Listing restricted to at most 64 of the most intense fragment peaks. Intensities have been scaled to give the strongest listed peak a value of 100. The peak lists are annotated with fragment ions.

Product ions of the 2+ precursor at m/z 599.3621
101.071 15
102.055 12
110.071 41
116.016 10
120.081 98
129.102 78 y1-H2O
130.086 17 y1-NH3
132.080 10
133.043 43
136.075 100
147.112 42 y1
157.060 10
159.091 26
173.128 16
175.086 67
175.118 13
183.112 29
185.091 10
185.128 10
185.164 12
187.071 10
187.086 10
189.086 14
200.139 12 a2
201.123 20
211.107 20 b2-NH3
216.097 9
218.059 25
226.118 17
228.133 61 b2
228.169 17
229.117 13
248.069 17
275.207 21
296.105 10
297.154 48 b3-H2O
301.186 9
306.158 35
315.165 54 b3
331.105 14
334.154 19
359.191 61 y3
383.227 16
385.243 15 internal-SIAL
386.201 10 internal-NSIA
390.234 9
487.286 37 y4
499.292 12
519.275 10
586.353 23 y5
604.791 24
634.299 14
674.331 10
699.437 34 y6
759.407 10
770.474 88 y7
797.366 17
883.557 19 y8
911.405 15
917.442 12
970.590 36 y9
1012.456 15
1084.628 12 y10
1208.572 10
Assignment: LNSIALVKPDK
Confidence in the match: 99%
Calculated monoisotopic mass: 1196.7129 Da
Intensity explained: 41%
Bonds covered: 9 of 10
Source protein: Programmed cell death protein 5 (LOC116304731, A0A6P8IWM2)
Measured neutral mass: 1196.710 Da
Order taken from the database: P9-D10

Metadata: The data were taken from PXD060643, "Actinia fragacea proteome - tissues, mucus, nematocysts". The sample material stems from Actinia fragacea. Recorded for this sample: extract: SDT buffer protein extract, trypsin digest. Digestion enzyme: trypsin. Note that the data were acquired on Q Exactive HF with HCD fragmentation.